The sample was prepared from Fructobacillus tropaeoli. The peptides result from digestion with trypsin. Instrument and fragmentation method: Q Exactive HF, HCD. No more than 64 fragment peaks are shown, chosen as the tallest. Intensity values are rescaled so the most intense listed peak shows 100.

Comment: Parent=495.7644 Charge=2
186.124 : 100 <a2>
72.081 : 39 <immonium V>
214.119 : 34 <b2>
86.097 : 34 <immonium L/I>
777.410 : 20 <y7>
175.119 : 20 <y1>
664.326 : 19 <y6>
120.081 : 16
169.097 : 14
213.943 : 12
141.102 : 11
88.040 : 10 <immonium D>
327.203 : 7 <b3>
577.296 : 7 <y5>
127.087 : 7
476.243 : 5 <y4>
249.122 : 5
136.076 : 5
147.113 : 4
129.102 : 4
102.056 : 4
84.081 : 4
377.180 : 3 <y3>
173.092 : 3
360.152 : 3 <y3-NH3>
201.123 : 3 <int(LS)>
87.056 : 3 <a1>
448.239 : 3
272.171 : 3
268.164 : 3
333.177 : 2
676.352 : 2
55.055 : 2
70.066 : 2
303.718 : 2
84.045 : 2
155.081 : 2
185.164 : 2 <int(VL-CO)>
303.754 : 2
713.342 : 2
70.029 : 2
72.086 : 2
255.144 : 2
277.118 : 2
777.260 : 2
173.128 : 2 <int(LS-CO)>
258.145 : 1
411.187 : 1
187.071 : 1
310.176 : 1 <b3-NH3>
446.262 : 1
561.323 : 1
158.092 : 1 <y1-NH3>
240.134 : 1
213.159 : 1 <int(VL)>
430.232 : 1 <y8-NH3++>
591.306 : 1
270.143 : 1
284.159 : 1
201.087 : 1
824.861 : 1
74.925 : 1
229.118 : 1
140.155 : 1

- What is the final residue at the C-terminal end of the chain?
  R, arginine.

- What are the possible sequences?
  NVLSTVSDR (confidence 0.99)

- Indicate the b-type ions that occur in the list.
  b2 and b3.

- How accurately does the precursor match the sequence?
  m/z calculated: 495.7644. Resulting error: +0.1 ppm.

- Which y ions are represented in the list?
  y1, y3, y4, y5, y6 and y7.

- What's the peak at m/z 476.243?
  It is y4 at m/z 476.243: the last 4 residues (VSDR), charge 1+.